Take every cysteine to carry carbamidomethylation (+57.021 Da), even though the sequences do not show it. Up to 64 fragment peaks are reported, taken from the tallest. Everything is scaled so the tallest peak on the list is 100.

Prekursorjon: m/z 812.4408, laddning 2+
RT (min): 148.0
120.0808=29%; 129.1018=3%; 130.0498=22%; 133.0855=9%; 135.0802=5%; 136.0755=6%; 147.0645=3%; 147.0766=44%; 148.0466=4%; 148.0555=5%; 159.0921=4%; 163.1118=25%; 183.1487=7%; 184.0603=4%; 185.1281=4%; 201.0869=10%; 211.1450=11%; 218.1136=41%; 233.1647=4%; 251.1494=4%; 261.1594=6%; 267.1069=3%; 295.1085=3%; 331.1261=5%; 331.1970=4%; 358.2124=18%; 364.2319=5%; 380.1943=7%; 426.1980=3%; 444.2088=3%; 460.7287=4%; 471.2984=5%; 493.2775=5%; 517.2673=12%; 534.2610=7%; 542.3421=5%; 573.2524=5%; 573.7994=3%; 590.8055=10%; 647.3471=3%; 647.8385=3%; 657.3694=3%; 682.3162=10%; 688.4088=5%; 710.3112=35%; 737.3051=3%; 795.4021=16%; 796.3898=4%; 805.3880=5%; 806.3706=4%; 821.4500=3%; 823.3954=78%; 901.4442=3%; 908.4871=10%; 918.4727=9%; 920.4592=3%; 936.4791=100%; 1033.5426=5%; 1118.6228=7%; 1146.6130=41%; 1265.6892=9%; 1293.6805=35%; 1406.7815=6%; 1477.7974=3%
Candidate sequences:
1) DNTIEHLLPLFLAQ: confident
Mods: none
Molecular formula: C75H118N18O22
Calculated monoisotopic mass: 1622.8668 Da
Precursor error: +0.1 ppm
Explained intensity: 84%
Protein's organism: Homo sapiens
Precursor neutral mass: 1622.867 Da
Cleavage: one end was not made by the enzyme
Residues whose order the peaks leave open: D1-T3
Fragment assignments:
120.0808 immonium F
130.0498 y1-NH3
147.0766 y1
183.1487 int LP-CO
185.1281 int LA
201.0869 y2-NH3
211.1450 int LP
218.1136 y2
233.1647 int LF-CO
251.1494 int HL
261.1594 int LF
267.1069 int EH
331.1261 b3
331.1970 y3
358.2124 int PLF
364.2319 int HLL
380.1943 int IEH
426.1980 b4-H2O
444.2088 b4
471.2984 int LPLF
493.2775 int IEHL
517.2673 b9^2
573.2524 b5
647.3471 b11^2
682.3162 a6
688.4088 y6
710.3112 b6
795.4021 a7
805.3880 b7-H2O
806.3706 b7-NH3
823.3954 b7
908.4871 a8
918.4727 b8-H2O
936.4791 b8
1033.5426 b9
1118.6228 a10
1146.6130 b10
1265.6892 a11
1293.6805 b11
1406.7815 b12
1477.7974 b13

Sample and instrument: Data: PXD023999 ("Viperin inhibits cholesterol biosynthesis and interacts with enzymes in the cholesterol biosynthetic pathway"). The sample under study is from Homo sapiens. The study asks how the antiviral protein viperin affects cholesterol biosynthesis and which proteins it binds. FLAG-tagged viperin or empty vector was expressed in HEK293T cells, and anti-FLAG immunoprecipitates were analysed by label-free proteomics in triplicate to define the viperin interactome. The sample: strain: HEK293T; material: cells; genotype: 3x-FLAG-viperin overexpression; treatment: anti-FLAG pull-down; extract: anti-FLAG immunoprecipitation. Digested with trypsin. Mass spectrometer Orbitrap Fusion, fragmentation HCD.